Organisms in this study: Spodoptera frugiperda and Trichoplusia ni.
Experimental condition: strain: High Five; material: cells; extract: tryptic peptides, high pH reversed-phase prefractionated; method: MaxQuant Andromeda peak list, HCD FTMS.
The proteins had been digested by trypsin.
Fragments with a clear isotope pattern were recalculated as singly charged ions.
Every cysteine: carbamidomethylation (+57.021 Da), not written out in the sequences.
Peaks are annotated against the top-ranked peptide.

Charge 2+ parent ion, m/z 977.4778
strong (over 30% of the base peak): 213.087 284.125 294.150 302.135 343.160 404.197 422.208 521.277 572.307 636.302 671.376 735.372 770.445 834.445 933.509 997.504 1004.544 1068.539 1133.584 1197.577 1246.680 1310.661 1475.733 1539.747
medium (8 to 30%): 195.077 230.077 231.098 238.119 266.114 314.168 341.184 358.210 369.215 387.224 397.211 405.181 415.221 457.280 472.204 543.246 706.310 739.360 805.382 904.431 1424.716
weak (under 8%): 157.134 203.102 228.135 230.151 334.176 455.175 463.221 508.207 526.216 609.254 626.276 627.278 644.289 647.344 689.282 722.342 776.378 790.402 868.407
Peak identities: 294.15 y2 | 422.21 y3 | 521.28 y4 | 636.30 y5 | 735.37 y6 | 834.45 y7 | 997.50 y8 | 1068.54 y9 | 1197.58 y10 | 1310.66 y11 | 1424.72 y12 | 1539.75 y13 | 231.10 b2 | 302.14 b3 | 415.22 b4 | 644.29 b6 | 230.15 y2-64 | 358.21 y3-64 | 404.20 y3-18 | 405.18 y3-17 | 457.28 y4-64 | 572.31 y5-64 | 671.38 y6-64 | 770.45 y7-64 | 933.51 y8-64 | 1004.54 y9-64 | 1133.58 y10-64 | 1475.73 y13-64 | 904.43 y16-17^2 | 213.09 b2-18 | 284.13 b3-18 | 397.21 b4-18 | 626.28 b6-18 | 739.36 b7-18 | 868.41 b8-18 | 203.10 a2 | 387.22 a4 | 228.14 int. NL | 230.08 int. N[Deamidated]N | 334.18 int. AYV | 343.16 int. LN[Deamidated]N | 463.22 int. EAYV | 472.20 int. N[Deamidated]NLE
Best candidate: ETALN[Deamidated]NLEAYVVDVQM[Oxidation]K (confidence 80%) / ETALNN[Deamidated]LEAYVVDVQM[Oxidation]K (confidence 20%)
Too few site-determining ions to place the modification firmly.
Precursor neutral mass: 1952.941 Da